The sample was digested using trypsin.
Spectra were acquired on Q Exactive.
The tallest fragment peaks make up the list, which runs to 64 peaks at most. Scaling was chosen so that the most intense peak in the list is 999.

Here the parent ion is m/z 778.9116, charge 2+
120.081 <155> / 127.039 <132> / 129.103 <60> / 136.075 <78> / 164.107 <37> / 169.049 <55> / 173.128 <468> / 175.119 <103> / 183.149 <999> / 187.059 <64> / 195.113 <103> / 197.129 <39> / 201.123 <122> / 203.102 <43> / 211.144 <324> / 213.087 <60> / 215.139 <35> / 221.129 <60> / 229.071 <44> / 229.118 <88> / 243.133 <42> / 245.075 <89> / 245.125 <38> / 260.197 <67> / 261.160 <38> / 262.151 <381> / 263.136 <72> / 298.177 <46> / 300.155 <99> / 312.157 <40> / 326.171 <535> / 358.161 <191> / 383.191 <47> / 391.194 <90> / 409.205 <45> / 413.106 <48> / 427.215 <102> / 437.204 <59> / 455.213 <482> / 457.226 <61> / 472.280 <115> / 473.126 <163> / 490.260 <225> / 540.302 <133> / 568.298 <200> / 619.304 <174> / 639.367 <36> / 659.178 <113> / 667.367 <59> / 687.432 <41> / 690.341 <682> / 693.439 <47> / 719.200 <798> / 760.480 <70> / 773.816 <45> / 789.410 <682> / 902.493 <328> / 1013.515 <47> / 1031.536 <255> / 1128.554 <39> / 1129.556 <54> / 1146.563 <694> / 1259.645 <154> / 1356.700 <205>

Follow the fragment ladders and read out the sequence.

Precursor m/z 778.9116 at 2+ works out to 1555.809 Da neutral mass.

y ladder, starting at 19.018 for water plus a proton, read from the C-terminus:
y1 175.119: +156.101 = R
y2 262.151: +87.032 = S
y3 391.194: +129.043 = E
y4 490.260: +99.066 = V
y5 619.304: +129.044 = E
y6 690.341: +71.037 = A
y7 789.410: +99.069 = V
y8 902.493: +113.083 = L/I
y9 1031.536: +129.043 = E
y10 1146.563: +115.027 = D
y11 1259.645: +113.082 = L/I
y12 1356.700: +97.055 = P
From: last y ion; to: whole peptide (MH+); difference: 200.12 = perhaps L/I + S, or T + V (order unknown)

The b series goes from the N-terminus, and its starting value is a proton (1.007):
b2 201.123: +200.116 = perhaps L/I + S, or T + V (order unknown)
b3 298.177: +97.054 = P

What the steps support is [200.116 Da]PLDELVAEVESR; they leave the rest open. L is written for L/I.

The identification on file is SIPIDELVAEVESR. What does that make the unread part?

Gap 200.116 -> SI (200.116)
Total: 1555.809 Da calculated, 1555.809 Da from the precursor.

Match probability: 0.99
Assignments: 173.13 (a2), 175.12 (y1), 183.15 (internal IP-CO), 201.12 (b2), 211.14 (internal IP), 215.14 (internal EL-CO), 229.12 (internal ID), 243.13 (internal EL), 245.08 (internal DE), 245.13 (y2-NH3), 262.15 (y2), 298.18 (b3), 300.16 (internal VAE), 326.17 (internal PID), 358.16 (internal IDE), 391.19 (y3), 455.21 (internal PIDE), 457.23 (internal DELV), 490.26 (y4), 568.30 (internal PIDEL), 619.30 (y5), 667.37 (internal PIDELV), 690.34 (y6), 789.41 (y7), 902.49 (y8), 1031.54 (y9), 1128.55 (y10-H2O), 1146.56 (y10), 1259.65 (y11), 1356.70 (y12)